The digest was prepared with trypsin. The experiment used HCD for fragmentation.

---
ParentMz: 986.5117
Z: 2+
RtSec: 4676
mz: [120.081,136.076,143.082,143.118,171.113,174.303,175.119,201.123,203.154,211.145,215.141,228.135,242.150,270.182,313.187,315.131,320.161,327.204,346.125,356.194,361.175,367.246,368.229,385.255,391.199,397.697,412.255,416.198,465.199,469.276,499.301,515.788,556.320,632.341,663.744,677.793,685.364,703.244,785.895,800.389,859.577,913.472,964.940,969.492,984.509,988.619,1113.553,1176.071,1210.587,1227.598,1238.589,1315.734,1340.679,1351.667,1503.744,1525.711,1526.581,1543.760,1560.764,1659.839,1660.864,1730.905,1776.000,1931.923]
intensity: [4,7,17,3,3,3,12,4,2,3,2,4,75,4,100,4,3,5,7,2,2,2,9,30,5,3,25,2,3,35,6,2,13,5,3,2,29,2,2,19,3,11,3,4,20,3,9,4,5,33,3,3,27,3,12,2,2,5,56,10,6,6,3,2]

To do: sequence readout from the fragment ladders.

Precursor m/z = 986.5117, charge = 2+, neutral mass = 1971.009 Da.

From the C-terminus, the y series, with water plus one proton (19.018) as its origin:
y1 175.119: +156.101 = R
y3 385.255: +210.136 = a mass that would fit L/I + P
y4 499.301: +114.046 = N
y5 556.320: +57.019 = G
y6 685.364: +129.044 = E
y7 800.389: +115.025 = D
y8 913.472: +113.083 = L/I
y9 984.509: +71.037 = A
y10 1113.553: +129.044 = E
y11 1227.598: +114.045 = N
y12 1340.679: +113.081 = L/I
y13 1503.744: +163.065 = Y
y14 1560.764: +57.020 = G
y15 1659.839: +99.075 = V
Step from the final y ion to the whole peptide (MH+): 312.18 = residues left unassigned

b ladder as read from the N-terminus, with a proton (1.007) as the base:
b(n) 143.082: +142.075 = a mass that would fit A + A
b(n) 242.150: +99.068 = V
b(n) 313.187: +71.037 = A
b(n) 412.255: +99.068 = V
b(n) 469.276: +57.021 = G
b(n) 632.341: +163.065 = Y

From these steps alone: [142.075]VAVGYLNEALDEGN[210.136]R. Any L could be I.

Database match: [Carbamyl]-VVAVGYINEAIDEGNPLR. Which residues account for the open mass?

[Carbamyl]-V weighs 142.074, for the gap of 142.075.
PL weighs 210.137, for the gap of 210.136.
Total: 1971.006 Da calculated, 1971.009 Da from the precursor.

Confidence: 0.99
Fragment ions: 175.12 -> y(1) +R | 385.26 -> y(3) +PL | 499.30 -> y(4) +N | 556.32 -> y(5) +G | 685.36 -> y(6) +E | 800.39 -> y(7) +D | 913.47 -> y(8) +I | 984.51 -> y(9) +A | 1113.55 -> y(10) +E | 1227.60 -> y(11) +N | 1340.68 -> y(12) +I | 1503.74 -> y(13) +Y | 1560.76 -> y(14) +G | 1659.84 -> y(15) +V | 143.08 -> b(1) +[Carbamyl]-V | 242.15 -> b(2) +V | 313.19 -> b(3) +A | 412.26 -> b(4) +V | 469.28 -> b(5) +G | 632.34 -> b(6) +Y | 367.25 -> y(3)-H2O | 368.23 -> y(3)-NH3 | 143.12 -> int VA-CO | 171.11 -> int VA | 211.15 -> int PL | 228.14 -> int IN | 270.18 -> int VAV | 315.13 -> int NEA | 320.16 -> int VGY | 327.20 -> int VAVG | 391.20 -> int YIN | 136.08 -> imm Y